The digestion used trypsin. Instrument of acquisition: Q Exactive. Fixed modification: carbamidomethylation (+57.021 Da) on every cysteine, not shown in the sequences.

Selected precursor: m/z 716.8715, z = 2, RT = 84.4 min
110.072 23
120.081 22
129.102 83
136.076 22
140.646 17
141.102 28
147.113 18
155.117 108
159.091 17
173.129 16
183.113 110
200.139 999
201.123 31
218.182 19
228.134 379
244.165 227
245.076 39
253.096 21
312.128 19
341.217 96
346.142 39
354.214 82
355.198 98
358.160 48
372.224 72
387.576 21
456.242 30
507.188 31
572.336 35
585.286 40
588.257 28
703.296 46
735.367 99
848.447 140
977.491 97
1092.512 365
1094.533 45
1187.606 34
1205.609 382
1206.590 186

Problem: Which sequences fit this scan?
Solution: NILDEIM[Dioxidation]SIQPK
ID confidence: probable

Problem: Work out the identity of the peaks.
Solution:
147.113 y1
244.165 y2
372.224 y3
572.336 y5
735.367 y6
848.447 y7
977.491 y8
1092.512 y9
1205.609 y10
228.134 b2
341.217 b3
456.242 b4
585.286 b5
129.102 y1-18
354.214 y3-18
355.198 y3-17
1187.606 y10-18
200.139 a2
173.129 int(SI-28)
183.113 int(SI-18)
201.123 int(SI)
245.076 int(DE)
358.160 int(LDE)

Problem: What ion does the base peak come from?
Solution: At m/z 200.139: a2, corresponding to the first 2 residues (NI), charge 1+, minus CO.

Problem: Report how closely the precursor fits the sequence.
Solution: The theoretical value, m/z 716.8712, yields a relative error of +0.4 ppm.